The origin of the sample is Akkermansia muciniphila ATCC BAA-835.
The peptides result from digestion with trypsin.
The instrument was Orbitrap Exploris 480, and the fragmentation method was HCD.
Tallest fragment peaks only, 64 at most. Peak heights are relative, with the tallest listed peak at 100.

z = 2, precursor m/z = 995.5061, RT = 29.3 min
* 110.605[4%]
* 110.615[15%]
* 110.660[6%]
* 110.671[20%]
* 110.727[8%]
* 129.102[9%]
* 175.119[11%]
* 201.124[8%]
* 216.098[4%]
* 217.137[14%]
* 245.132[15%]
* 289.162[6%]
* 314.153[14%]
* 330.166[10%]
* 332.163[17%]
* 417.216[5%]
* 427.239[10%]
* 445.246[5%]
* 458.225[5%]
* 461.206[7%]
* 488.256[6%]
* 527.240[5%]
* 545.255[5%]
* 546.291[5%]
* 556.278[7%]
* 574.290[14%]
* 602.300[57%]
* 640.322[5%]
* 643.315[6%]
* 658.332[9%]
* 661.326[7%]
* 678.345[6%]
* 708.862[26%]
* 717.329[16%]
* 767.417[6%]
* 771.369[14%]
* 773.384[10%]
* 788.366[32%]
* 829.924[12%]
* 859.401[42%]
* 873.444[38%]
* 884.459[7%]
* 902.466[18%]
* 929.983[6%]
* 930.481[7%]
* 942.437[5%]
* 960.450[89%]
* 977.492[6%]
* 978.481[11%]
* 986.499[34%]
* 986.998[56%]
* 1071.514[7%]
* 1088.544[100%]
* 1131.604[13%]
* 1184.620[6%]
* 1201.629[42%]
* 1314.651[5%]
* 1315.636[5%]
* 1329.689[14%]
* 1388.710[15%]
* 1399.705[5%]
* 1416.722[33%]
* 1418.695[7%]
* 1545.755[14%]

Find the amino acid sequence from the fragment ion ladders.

Precursor: m/z 995.5061; charge: 2+; neutral mass: 1988.998 Da.

From the C-terminus, the y series, with water plus one proton (19.018) as its origin:
y1 175.119: +156.101 = R
y2 289.162: +114.043 = N
y3 417.216: +128.054 = Q
y4 488.256: +71.040 = A
y5 602.300: +114.044 = N
y6 717.329: +115.029 = D
y7 788.366: +71.037 = A
y8 859.401: +71.035 = A
y9 960.450: +101.049 = T
y10 1088.544: +128.094 = K
y11 1201.629: +113.085 = L/I
y12 1329.689: +128.060 = Q
y13 1416.722: +87.033 = S
y14 1545.755: +129.033 = E
What is left from the last y ion to MH+: 444.25 = an unread stretch

b series | from N-terminus | start H+ (1.007):
b2 245.132: +244.125 = a gap that may be F + P, or L/I + M (this step gives no order)
b3 332.163: +87.031 = S
b4 445.246: +113.083 = L/I
b5 574.290: +129.044 = E
b6 661.326: +87.036 = S
b8 902.466: +241.140 = a gap that may be L/I + Q (this step gives no order)
b10 1131.604: +229.138 = a gap that may be K + T (this step gives no order)
b ion 1388.710: +257.106 = a gap that may be A + W, or E + Q (this step gives no order)

That gives [gap 244.125]SLESQLKTAADNAQNR; these steps do not settle the rest. Each L may be isoleucine.

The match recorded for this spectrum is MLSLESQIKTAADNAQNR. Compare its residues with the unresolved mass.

ML weighs 244.125, for the gap of 244.125.
Calculated mass 1988.995 Da; observed 1988.998 Da.

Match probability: 99%
Assignments: 175.119 y1 | 201.124 int. LS | 216.098 int. SQ | 217.137 a2 | 245.132 b2 | 289.162 y2 | 314.153 b3-H2O | 330.166 int. SLE | 332.163 b3 | 417.216 y3 | 427.239 b4-H2O | 445.246 b4 | 458.225 int. LESQ | 488.256 y4 | 546.291 a5 | 556.278 b5-H2O | 574.290 b5 | 602.300 y5 | 643.315 b6-H2O | 661.326 b6 | 708.862 y13++ | 717.329 y6 | 771.369 b7-H2O | 773.384 y14++ | 788.366 y7 | 829.924 y15++ | 859.401 y8 | 873.444 y16++ | 884.459 b8-H2O | 902.466 b8 | 929.983 y17++ | 930.481 y17++ iso1 | 942.437 y9-H2O | 960.450 y9 | 986.499 precursor-H2O++ | 986.998 precursor-NH3++ | 1071.514 y10-NH3 | 1088.544 y10 | 1131.604 b10 | 1184.620 b11-H2O | 1201.629 y11 | 1329.689 y12 | 1388.710 b13 | 1399.705 y13-NH3 | 1416.722 y13 | 1545.755 y14